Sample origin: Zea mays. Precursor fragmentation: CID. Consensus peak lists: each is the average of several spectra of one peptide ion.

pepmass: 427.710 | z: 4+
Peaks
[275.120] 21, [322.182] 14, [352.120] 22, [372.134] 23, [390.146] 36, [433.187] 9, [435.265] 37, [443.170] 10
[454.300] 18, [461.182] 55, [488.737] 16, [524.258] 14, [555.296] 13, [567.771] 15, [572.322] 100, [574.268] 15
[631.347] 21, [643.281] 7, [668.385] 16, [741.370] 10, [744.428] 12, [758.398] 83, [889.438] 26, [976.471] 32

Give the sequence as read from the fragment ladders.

A neutral mass of 1706.811 Da follows from the precursor at m/z 427.710 with charge 4+.

y series (read from the C-terminus; start 19.018, water plus a proton):
y2 322.182: +303.164 = a gap, perhaps F + R
y3 435.265: +113.083 = L/I
y4 572.322: +137.057 = H
y5 758.398: +186.076 = W
y6 889.438: +131.040 = M
y7 976.471: +87.033 = S
Between the last y ion and the whole peptide (MH+): 731.35 = an open gap

Start at 1.007 (a proton) and follow the b series from the N-terminus:
b2 275.120: +274.113 = a mass that would fit H + H
b3 390.146: +115.026 = D
b4 461.182: +71.036 = A
b5 574.268: +113.086 = L/I

The complement of y 976.471 lies 158.09 from b 574.268: a gap, perhaps A + S, or G + T

What the steps support is <gap 274.113>DAL<gap 158.09>SMWHL<gap 303.164>; they leave the rest open. Read L as L or I.

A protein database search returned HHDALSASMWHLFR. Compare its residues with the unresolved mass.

- HH: calculated 274.118, observed 274.113
- SA: calculated 158.069, observed 158.09
- FR: calculated 303.170, observed 303.164
The peptide's calculated mass is 1706.810 Da.

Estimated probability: 99%
Ion assignments: y4 = 572.322 | y5 = 758.398 | b4 = 461.182 | y3 = 435.265 | b3 = 390.146 | y7 = 976.471 | y6 = 889.438 | b3-H2O = 372.134 | b2 = 275.120 | y7 2+ = 488.737 | y9 2+ = 567.771 | b5 = 574.268 | y8 2+ = 524.258 | y2 = 322.182 | y4-NH3 = 555.296 | y5-NH3 = 741.370 | b4-H2O = 443.170 | a4 = 433.187 | b6-H2O = 643.281